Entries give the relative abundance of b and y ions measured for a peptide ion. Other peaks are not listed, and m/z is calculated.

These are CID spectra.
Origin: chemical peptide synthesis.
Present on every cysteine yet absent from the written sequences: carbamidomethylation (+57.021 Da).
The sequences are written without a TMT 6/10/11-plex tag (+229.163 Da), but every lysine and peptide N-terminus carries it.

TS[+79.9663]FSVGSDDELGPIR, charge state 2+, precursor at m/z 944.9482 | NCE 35
400.219	3	y7^2
442.277	22	y4
498.216	1	b2
555.361	3	y5
684.404	100	y6
799.431	6	y7
831.385	1	b5
888.407	3	b6
914.458	3	y8
1058.511	5	y10
1090.466	2	b8
1157.580	2	y11
1205.492	2	b9
1244.612	5	y12
1391.680	3	y13

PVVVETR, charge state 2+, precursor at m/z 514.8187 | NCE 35
175.119	8	y1
276.167	82	y2
327.223	1	b1
405.209	1	y3
426.291	9	b2
504.278	4	y4
525.360	15	b3
603.346	5	y5
624.428	20	b4
702.414	3	y6
753.471	100	b5
854.518	7	b6

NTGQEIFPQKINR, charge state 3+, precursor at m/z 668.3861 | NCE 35
289.162	3	y2
344.213	9	b1
380.256	14	y4^2
402.246	4	y3
444.285	1	y5^2
445.261	9	b2
492.811	74	y6^2
502.282	12	b3
566.345	39	y7^2
630.341	15	b4
687.409	7	y9^2
751.438	3	y10^2
759.504	100	y4
779.949	20	y11^2
801.456	22	b10^2
830.473	34	y12^2
857.998	11	b11^2
872.468	50	b6
887.562	34	y5
915.020	76	b12^2
984.615	51	y6
1019.536	30	b7
1116.589	1	b8
1131.684	14	y7
1244.647	3	b9

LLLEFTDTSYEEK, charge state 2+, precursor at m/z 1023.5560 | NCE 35
343.254	21	b1
376.276	26	y1
456.338	42	b2
505.318	15	y2
569.422	38	b3
634.361	14	y3
674.827	1	y9^2
698.465	69	b4
797.424	14	y4
845.533	42	b5
852.432	2	y12^2
884.456	21	y5
946.581	29	b6
985.504	100	y6
1061.608	89	b7
1100.531	32	y7
1162.656	13	b8
1201.579	48	y8
1249.688	9	b9
1348.647	66	y9
1412.751	5	b10
1477.690	49	y10
1541.794	14	b11
1590.774	37	y11
1670.836	22	b12
1703.858	33	y12

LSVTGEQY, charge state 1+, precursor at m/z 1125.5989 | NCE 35
343.254	8	b1
430.286	20	b2
529.355	25	b3
597.251	2	y5
630.402	26	b4
687.424	17	b5
696.320	1	y6
783.352	3	y7
816.466	89	b6
944.525	100	b7

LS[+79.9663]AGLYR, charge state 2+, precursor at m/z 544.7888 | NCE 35
175.119	19	y1
254.648	4	y4^2
338.182	25	y2
343.254	9	b1
451.266	12	y3
508.288	18	y4
510.253	27	b2
579.325	100	y5
581.290	11	b3
638.311	7	b4
746.323	6	y6
751.395	27	b5
914.459	20	b6

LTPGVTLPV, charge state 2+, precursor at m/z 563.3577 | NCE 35
215.139	42	y2
328.223	2	y3
429.271	7	y4
444.302	2	b2
541.355	5	b3
682.413	2	y7
697.445	3	b5
798.492	3	b6
911.576	100	b7